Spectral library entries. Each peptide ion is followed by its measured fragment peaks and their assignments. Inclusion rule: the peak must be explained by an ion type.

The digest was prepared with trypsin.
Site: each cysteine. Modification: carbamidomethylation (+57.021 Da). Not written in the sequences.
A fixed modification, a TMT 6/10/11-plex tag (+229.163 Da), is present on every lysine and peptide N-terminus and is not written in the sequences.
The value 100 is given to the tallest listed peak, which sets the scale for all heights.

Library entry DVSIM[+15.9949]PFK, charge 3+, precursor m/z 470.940
120.081,7 = immonium F;
230.170,60 = tag ion;
310.702,5 = y(3)(2+);
345.196,23 = b(1);
376.275,53 = y(1);
416.269,8 = a(2);
444.265,23 = b(2);
449.606,7 = precursor-CH4SO(3+);
449.941,8 = precursor-CH4SO(3+) 13C;
503.302,12 = a(3);
513.286,35 = b(3)-H2O;
523.343,25 = y(2);
531.297,100 = b(3);
616.384,19 = a(4);
620.395,59 = y(3);
626.370,13 = b(4)-H2O;
644.381,48 = b(4)
Estimated confidence: secure